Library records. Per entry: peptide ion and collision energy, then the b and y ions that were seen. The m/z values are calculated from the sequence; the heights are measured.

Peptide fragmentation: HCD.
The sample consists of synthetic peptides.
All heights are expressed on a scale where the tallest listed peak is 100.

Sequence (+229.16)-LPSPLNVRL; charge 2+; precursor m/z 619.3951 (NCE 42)
288.203 7 y2
343.254 100 b1
356.229 3 y6²⁺
387.271 6 y3
440.307 3 b2
501.314 7 y4
527.339 41 b3
553.848 4 b8²⁺
614.398 3 y5
624.392 2 b4
711.451 14 y6
737.476 13 b5
798.483 7 y7
851.519 15 b6
895.536 93 y8

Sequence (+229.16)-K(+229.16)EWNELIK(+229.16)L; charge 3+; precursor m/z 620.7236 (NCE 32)
294.218 6 b1²⁺
358.739 43 b2²⁺
451.779 23 b3²⁺
489.360 44 y2
508.800 28 b4²⁺
573.321 100 b5²⁺
587.428 3 b1
602.444 44 y3
629.863 90 b6²⁺
686.405 38 b7²⁺
715.528 25 y4
958.613 13 y6
1144.693 9 y7
1258.720 5 b6
1273.735 4 y8
1371.804 4 b7

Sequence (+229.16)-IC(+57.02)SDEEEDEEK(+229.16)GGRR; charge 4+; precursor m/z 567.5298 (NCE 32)
175.119 13 y1
223.135 2 y4²⁺
268.178 12 y5³⁺
311.193 14 y6³⁺
343.254 10 b1
354.207 100 y7³⁺
392.549 21 y8³⁺
401.764 5 y5²⁺
435.563 26 y9³⁺
445.263 2 y4
466.285 6 y6²⁺
478.578 29 y10³⁺
503.285 12 b2
521.592 72 y11³⁺
530.807 15 y7²⁺
559.934 2 y12³⁺
588.320 21 y8²⁺
588.945 2 y13³⁺
590.317 9 b3
642.288 6 y14³⁺
652.841 22 y9²⁺
698.333 16 b14³⁺
705.344 78 b4
717.363 15 y10²⁺
781.884 6 y11²⁺
834.386 30 b5
839.398 2 y12²⁺
882.914 2 y13²⁺
962.929 3 y14²⁺
963.429 19 b6
1092.472 5 b7
1207.499 24 b8
1336.541 2 b9

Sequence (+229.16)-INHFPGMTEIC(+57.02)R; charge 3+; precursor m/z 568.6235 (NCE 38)
175.119 12 y1
297.682 41 b3²⁺
335.150 4 y2
343.254 18 b1
371.216 4 b4²⁺
448.234 12 y3
457.297 100 b2
482.223 10 y8²⁺
577.276 6 y4
594.356 84 b3
628.818 1 b9²⁺
678.324 21 y5
741.424 8 b4
809.364 13 y6
866.386 40 y7
963.439 73 y8
1110.507 2 y9

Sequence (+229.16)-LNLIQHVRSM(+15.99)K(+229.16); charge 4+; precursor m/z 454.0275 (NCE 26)
334.862 7 y6³⁺
376.276 2 y1
377.548 2 y7³⁺
383.726 2 y4²⁺
415.243 2 y8³⁺
433.260 16 y5²⁺
457.297 30 b2
474.795 2 b6²⁺
501.789 50 y6²⁺
565.819 100 y7²⁺
570.381 70 b3
622.361 9 y8²⁺
683.465 16 b4
811.524 7 b5

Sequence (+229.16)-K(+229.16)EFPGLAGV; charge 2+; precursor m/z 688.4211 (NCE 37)
118.086 5 y1
175.108 10 y2
246.145 4 y3
480.800 11 b4²⁺
509.310 100 b5²⁺
513.303 11 y6
565.852 86 b6²⁺
601.371 53 b7²⁺
629.882 23 b8²⁺
660.372 2 y7
716.471 13 b2
863.539 13 b3
1017.613 8 b5
1130.697 3 b6
1201.734 2 b7

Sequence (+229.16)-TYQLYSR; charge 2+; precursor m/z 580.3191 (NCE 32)
175.119 100 y1
262.151 13 y2
331.218 39 b1
425.214 12 y3
494.281 22 b2
538.298 13 y4
622.340 82 b3
666.357 13 y5
735.424 97 b4
829.420 34 y6
898.487 43 b5
985.519 28 b6

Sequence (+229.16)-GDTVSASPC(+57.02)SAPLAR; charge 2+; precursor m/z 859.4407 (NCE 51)
175.119 71 y1
246.156 10 y2
287.192 18 b1
402.219 100 b2
456.293 15 y4
503.266 70 b3
527.330 7 y5
602.335 37 b4
614.362 3 y6
689.367 40 b5
760.404 19 b6
847.436 13 b7
871.445 4 y8

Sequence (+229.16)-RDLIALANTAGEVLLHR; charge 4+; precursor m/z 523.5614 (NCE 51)
156.593 3 y2²⁺
175.119 59 y1
193.639 2 b1²⁺
213.135 1 y3²⁺
251.153 51 b2²⁺
307.695 18 b3²⁺
312.178 25 y2
364.237 33 b4²⁺
399.755 100 b5²⁺
425.262 29 y3
456.297 78 b6²⁺
491.816 52 b7²⁺
501.298 10 b2
538.346 30 y4
548.837 41 b8²⁺
599.361 6 b9²⁺
614.382 8 b3
634.880 1 b10²⁺
637.414 16 y5
663.391 1 b11²⁺
727.466 17 b4
766.457 3 y6
798.503 45 b5
823.478 17 y7
911.588 18 b6
982.625 10 b7
1096.668 7 b8

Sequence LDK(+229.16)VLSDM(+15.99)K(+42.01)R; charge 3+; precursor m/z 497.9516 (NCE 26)
175.119 2 y1
229.118 11 b2
293.692 29 b3²⁺
304.147 1 y4²⁺
343.226 16 b4²⁺
345.224 2 y2
347.663 6 y5²⁺
399.768 10 b5²⁺
404.205 14 y6²⁺
443.284 2 b6²⁺
453.739 1 y7²⁺
500.797 1 b7²⁺
586.376 48 b3
607.287 14 y4
632.368 10 y8²⁺
659.368 1 b9²⁺
685.445 33 b4
689.882 8 y9²⁺
694.319 100 y5
798.529 2 b5
807.403 31 y6
906.471 2 y7

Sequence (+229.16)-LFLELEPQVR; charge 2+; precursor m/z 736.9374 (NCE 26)
175.119 19 y1
274.187 3 y2
343.254 37 b1
490.323 19 b2
499.299 94 y4
603.407 15 b3
628.341 10 y5
732.449 34 b4
741.425 24 y6
845.533 15 b5
870.468 20 y7
974.576 100 b6
983.552 19 y8
1130.620 50 y9
1199.687 8 b8
1298.756 12 b9

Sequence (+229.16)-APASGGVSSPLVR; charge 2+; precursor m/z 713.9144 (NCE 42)
175.119 77 y1
274.187 7 y2
301.207 100 b1
387.271 2 y3
398.260 7 b2
469.297 9 b3
484.324 25 y4
556.329 5 b4
563.814 1 y12²⁺
571.356 8 y5
613.351 6 b5
658.388 11 y6
670.372 32 b6
757.457 2 y7
769.441 10 b7
814.478 4 y8
856.473 8 b8
871.500 9 y9
943.505 12 b9
958.532 14 y10
1029.569 10 y11
1126.621 49 y12
1153.641 2 b11

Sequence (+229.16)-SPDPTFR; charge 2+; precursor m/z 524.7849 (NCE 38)
175.119 14 y1
317.202 16 b1
322.187 1 y2
520.288 100 y4
529.282 89 b3
626.335 1 b4
727.382 5 b5
732.367 4 y6
874.451 2 b6